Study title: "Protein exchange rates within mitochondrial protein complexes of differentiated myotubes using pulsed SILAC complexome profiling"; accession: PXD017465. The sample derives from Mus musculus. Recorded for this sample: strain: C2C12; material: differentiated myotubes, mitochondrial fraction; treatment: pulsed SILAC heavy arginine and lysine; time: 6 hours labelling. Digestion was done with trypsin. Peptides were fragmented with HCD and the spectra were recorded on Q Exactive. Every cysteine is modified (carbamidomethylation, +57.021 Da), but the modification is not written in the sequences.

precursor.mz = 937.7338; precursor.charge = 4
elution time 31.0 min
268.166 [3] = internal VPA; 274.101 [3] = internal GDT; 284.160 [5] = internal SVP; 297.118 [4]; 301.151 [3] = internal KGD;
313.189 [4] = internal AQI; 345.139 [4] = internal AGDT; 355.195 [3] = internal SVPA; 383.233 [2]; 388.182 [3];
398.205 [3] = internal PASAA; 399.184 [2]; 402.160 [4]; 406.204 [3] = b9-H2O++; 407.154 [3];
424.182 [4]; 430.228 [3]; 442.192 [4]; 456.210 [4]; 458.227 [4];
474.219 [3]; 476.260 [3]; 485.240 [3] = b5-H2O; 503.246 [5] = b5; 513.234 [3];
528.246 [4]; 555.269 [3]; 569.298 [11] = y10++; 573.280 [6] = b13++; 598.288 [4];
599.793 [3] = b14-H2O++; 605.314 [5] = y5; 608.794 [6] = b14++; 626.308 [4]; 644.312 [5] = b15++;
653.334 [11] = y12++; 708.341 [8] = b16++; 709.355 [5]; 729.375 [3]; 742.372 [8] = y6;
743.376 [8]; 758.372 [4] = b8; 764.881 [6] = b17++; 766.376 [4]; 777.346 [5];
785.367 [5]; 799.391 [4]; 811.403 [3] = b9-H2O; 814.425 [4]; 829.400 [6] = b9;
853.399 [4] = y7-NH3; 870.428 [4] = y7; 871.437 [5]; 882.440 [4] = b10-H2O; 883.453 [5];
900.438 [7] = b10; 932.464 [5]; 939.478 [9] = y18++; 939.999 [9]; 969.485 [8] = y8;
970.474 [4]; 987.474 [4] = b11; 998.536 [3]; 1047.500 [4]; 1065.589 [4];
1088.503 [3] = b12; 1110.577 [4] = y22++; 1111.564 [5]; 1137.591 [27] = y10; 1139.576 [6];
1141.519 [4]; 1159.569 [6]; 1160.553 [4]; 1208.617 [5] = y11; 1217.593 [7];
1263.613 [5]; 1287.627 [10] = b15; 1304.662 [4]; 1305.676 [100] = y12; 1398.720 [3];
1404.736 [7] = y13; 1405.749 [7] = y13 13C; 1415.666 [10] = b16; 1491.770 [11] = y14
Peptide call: TKGDTPASAASTGAAQIISAAGDTLSVPAPAVQHEDTIK
Match confidence: 99%
PTMs: none; Calculated mass: 3746.8963 Da; Share of listed intensity explained: 66%; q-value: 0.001; Protein match: MICOS complex subunit Mic60 (Immt, Q8CAQ8); Protein's organism: Mus musculus; Neutral mass: 3746.906 Da